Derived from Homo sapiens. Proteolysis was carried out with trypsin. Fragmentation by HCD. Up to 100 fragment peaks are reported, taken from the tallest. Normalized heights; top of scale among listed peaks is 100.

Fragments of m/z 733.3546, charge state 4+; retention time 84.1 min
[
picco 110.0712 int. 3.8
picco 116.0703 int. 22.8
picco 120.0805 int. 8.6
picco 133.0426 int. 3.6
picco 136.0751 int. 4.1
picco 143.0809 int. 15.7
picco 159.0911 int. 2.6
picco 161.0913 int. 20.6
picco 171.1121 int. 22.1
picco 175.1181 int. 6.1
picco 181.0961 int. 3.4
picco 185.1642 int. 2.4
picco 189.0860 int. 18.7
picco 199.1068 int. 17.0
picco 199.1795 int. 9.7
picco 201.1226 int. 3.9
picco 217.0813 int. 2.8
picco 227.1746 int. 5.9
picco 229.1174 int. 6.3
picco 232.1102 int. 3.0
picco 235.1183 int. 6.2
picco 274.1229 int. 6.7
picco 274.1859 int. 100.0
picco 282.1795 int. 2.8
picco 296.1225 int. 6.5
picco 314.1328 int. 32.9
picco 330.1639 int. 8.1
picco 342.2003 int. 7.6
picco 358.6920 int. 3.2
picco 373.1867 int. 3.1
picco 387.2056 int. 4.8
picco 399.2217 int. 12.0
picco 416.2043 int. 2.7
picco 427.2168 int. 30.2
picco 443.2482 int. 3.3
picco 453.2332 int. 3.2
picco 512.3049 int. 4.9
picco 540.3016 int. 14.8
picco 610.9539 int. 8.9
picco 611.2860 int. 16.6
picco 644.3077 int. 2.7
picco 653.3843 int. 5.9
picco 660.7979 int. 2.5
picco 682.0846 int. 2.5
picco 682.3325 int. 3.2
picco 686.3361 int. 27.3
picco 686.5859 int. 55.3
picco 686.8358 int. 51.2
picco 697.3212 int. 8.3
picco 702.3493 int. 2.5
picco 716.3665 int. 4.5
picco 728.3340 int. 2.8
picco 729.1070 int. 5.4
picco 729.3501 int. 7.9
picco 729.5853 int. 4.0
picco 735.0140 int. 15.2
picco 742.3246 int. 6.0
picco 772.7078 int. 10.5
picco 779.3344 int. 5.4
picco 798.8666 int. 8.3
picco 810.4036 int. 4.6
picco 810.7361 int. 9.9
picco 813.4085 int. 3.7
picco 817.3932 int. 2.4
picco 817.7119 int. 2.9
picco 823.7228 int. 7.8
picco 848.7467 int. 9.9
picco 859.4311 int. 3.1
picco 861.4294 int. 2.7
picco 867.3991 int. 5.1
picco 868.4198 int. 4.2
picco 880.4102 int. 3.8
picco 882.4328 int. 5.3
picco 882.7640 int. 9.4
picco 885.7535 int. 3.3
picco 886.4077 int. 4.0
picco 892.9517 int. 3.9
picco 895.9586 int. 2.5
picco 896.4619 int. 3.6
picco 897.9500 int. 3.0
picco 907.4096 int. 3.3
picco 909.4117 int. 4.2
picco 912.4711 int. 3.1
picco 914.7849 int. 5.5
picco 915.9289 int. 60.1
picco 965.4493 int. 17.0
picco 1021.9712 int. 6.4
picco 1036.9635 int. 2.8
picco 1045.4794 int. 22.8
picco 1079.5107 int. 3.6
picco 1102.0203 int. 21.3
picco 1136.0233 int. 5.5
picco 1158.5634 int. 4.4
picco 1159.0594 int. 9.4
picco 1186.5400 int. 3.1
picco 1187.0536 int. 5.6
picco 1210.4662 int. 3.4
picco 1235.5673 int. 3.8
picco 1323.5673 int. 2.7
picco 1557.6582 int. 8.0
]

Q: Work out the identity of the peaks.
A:
- 274.1859: y2
- 915.9289: y15(2+)
- 686.5859: y23(4+)+i
- 686.8358: y23(4+)+2i
- 314.1328: internal PTD
- 427.2168: internal PTDL
- 686.3361: y23(4+)
- 1045.4794: y17(2+)
- 171.1121: internal TP-28
- 1102.0203: y18(2+)
- 161.0913: a2
- 189.0860: b2
- 199.1068: internal TP
- 965.4493: y16(2+)
- 611.2860: y15(3+)+i
- 735.0140: y18(3+)
- 540.3016: internal PTDLI
- 772.7078: y19(3+)
- 810.7361: y20(3+)+i
- 848.7467: y21(3+)
- 199.1795: internal LI-28
- 1159.0594: y19(2+)+i
- 882.7640: y22(3+)+i
- 610.9539: y15(3+)
- 697.3212: y17(3+)
- 798.8666: y13(2+)
- 330.1639: internal TDL
- 342.2003: internal DLI
- 274.1229: internal LC[+57.0215]
- 296.1225: internal PTD-18
- 229.1174: internal DL
- 235.1183: internal PH
- 175.1181: y1
- 742.3246: y12(2+)
- 653.3843: internal PTDLIL
- 227.1746: internal LI
- 914.7849: y23(3+)
- 729.1070: parent-17(4+)
- 882.4328: y22(3+)
- 867.3991: y14(2+)
- 387.2056: internal ILC[+57.0215]
- 810.4036: y20(3+)
- 716.3665: y6
- 1158.5634: y19(2+)
- 136.0751: Imm-Y
- 886.4077: b23(3+)
- 201.1226: internal DL-28
- 110.0712: Imm-H
- 133.0426: Imm-C(cam)
- 181.0961: internal TP-18
- 443.2482: internal TDLI
- 907.4096: y15-17(2+)
- 358.6920: y6(2+)
- 373.1867: internal LC[+57.0215]V
- 1036.9635: y17-17(2+)
- 217.0813: internal TD
- 416.2043: y7(2+)
- 660.7979: y11(2+)

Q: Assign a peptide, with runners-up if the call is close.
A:
#1 STPTDLILC[+57.0215]VPHLYSC[+57.0215]LEDRNGDVR - 0.99